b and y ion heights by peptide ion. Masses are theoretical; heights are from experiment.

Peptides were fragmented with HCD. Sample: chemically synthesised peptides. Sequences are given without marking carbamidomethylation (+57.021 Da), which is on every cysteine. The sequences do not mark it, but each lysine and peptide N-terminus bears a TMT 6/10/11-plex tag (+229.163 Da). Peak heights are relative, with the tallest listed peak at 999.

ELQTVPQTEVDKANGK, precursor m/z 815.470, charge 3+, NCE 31
```text
359.213 (160) "b1",
376.276 (40) "y1",
433.297 (180) "y2",
472.297 (110) "b2",
488.321 (619) "y5++",
545.835 (60) "y6++",
547.340 (70) "y3",
595.369 (110) "y7++",
600.355 (150) "b3",
618.377 (90) "y4",
659.890 (30) "y8++",
701.403 (230) "b4",
710.414 (70) "y9++",
774.443 (30) "y10++",
800.472 (619) "b5",
822.970 (999) "y11++",
872.504 (130) "y12++",
914.017 (110) "b12++",
923.028 (210) "y13++",
949.535 (130) "b13++",
975.635 (40) "y5",
987.057 (130) "y14++",
1006.557 (100) "b14++",
1025.583 (30) "b7",
1035.068 (40) "b15++",
1043.599 (150) "y15++",
1090.662 (50) "y6",
1126.631 (20) "b8",
1189.730 (20) "y7",
1255.673 (50) "b9",
1318.773 (20) "y8",
1354.742 (10) "b10",
1419.821 (30) "y9",
1469.769 (200) "b11",
1644.932 (100) "y11"
```

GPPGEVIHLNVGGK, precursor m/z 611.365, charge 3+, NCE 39
```text
287.192 (130) "b1",
376.276 (120) "y1",
384.244 (50) "b2",
433.297 (180) "y2",
477.290 (160) "y7++",
490.319 (999) "y3",
508.790 (629) "b8++",
538.319 (90) "b4",
565.332 (180) "b9++",
589.387 (420) "y4",
622.353 (200) "b10++",
667.361 (739) "b5",
671.888 (40) "b11++",
703.430 (779) "y5",
724.925 (10) "y12++",
766.430 (939) "b6",
773.451 (40) "y13++",
816.514 (400) "y6",
879.514 (949) "b7",
953.573 (90) "y7",
1016.573 (30) "b8",
1066.657 (20) "y8"
```

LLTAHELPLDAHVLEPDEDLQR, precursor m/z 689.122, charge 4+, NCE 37
```text
175.119 (119) "y1",
303.178 (33) "y2",
343.254 (43) "b1",
383.245 (554) "b5++",
416.262 (239) "y3",
436.709 (65) "y7++",
447.766 (999) "b6++",
456.338 (54) "b2",
504.308 (500) "b7++",
514.294 (206) "b12+++",
531.289 (76) "y4",
547.317 (54) "b13+++",
552.834 (54) "b8++",
557.386 (174) "b3",
585.012 (22) "b14+++",
609.376 (54) "b9++",
628.026 (11) "b15+++",
628.423 (630) "b4",
660.331 (261) "y5",
666.890 (630) "b10++",
675.836 (33) "y11++",
702.408 (586) "b11++",
711.355 (22) "y12++",
765.482 (76) "b5",
768.868 (11) "y13++",
770.938 (65) "b12++",
775.358 (87) "y6",
820.472 (22) "b13++",
872.411 (760) "y7",
873.936 (98) "y15++",
877.014 (11) "b14++",
894.525 (119) "b6",
930.479 (22) "y16++",
1001.453 (228) "y8",
1007.609 (195) "b7",
1114.537 (478) "y9",
1213.606 (163) "y10",
1332.772 (11) "b10",
1350.665 (33) "y11",
1403.810 (22) "b11"
```

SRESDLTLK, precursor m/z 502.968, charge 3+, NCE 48
```text
237.155 (130) "b2++",
301.677 (80) "b3++",
317.202 (100) "b1",
345.193 (110) "b4++",
376.276 (849) "y1",
402.706 (999) "b5++",
459.248 (50) "b6++",
489.360 (400) "y2",
509.772 (60) "b7++",
590.407 (270) "y3",
689.378 (40) "b4",
703.492 (100) "y4",
804.405 (310) "b5",
917.489 (30) "b6",
1018.537 (30) "b7"
```

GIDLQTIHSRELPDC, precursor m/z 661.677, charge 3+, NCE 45
```text
179.048 (180) "y1",
287.192 (90) "b1",
294.075 (110) "y2",
391.128 (130) "y3",
400.276 (130) "b2",
515.303 (999) "b3",
554.322 (20) "b8++",
628.387 (220) "b4",
675.888 (20) "b10++",
740.409 (20) "b11++",
756.445 (140) "b5",
789.356 (10) "y6",
857.493 (50) "b6",
876.388 (40) "y7",
970.577 (20) "b7",
1013.447 (50) "y8"
```

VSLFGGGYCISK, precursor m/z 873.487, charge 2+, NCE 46
```text
329.239 (859) "b1",
376.276 (300) "y1",
416.271 (999) "b2",
463.308 (290) "y2",
529.355 (330) "b3",
576.392 (90) "y3",
676.423 (130) "b4",
733.445 (80) "b5",
736.422 (60) "y4",
790.466 (90) "b6",
847.488 (130) "b7",
899.486 (10) "y5",
956.507 (20) "y6",
1010.551 (40) "b8",
1070.550 (30) "y8",
1170.582 (20) "b9"
```

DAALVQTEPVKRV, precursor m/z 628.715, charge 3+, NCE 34
```text
274.187 (50) "y2",
316.226 (20) "y3++",
345.197 (330) "b1",
414.287 (999) "y5++",
416.234 (200) "b2",
478.808 (50) "y6++",
487.271 (509) "b3",
529.332 (60) "y7++",
593.361 (100) "y8++",
600.355 (799) "b4",
631.445 (20) "y3",
642.896 (80) "y9++",
699.424 (390) "b5",
734.956 (50) "y11++",
770.475 (130) "y12++",
805.980 (30) "b11++",
827.566 (130) "y5",
928.530 (40) "b7",
956.609 (30) "y6",
1185.715 (70) "y8",
1284.784 (40) "y9",
1397.868 (10) "y10"
```